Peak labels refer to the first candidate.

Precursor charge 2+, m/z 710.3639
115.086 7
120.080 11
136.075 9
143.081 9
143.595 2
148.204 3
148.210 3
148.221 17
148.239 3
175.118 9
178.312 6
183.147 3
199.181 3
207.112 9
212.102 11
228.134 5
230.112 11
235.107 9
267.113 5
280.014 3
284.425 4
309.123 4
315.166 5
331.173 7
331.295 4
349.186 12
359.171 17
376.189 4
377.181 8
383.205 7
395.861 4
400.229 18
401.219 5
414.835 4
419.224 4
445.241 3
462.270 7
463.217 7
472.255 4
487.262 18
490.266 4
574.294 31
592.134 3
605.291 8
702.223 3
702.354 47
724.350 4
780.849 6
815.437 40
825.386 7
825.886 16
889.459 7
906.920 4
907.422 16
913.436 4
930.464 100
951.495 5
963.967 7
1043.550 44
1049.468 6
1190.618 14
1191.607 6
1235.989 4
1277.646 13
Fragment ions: 115.086 a2, 120.080 Imm-F, 143.081 b2, 175.118 y1, 207.112 internal-SF-CO, 212.102 b3-H2O, 230.112 b3, 235.107 internal-SF, 349.186 a4, 359.171 b4-H2O, 376.189 internal-FID, 377.181 b4, 383.205 y3-NH3, 400.229 y3, 462.270 a5, 463.217 internal-SFID, 472.255 b5-H2O, 487.262 y4, 490.266 b5, 574.294 y5, 605.291 b6, 702.354 y6, 815.437 y7, 913.436 y8-NH3, 930.464 y8, 1043.550 y9, 1190.618 y10, 1277.646 y11
Leading candidate: AASFIDIQSSPQR
Probability correct: 0.99
Modified residues: none | Formula: C61H98N18O21 | Bond coverage: 10 of 12 | Neutral mass: 1418.713 Da | Order not shown by the fragments: P11-Q12

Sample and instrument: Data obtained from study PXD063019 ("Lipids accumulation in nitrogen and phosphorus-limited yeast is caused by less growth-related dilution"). Species in the dataset: Yarrowia lipolytica and Rhodotorula toruloides. Protein digestion was performed with trypsin. Fragmentation by HCD.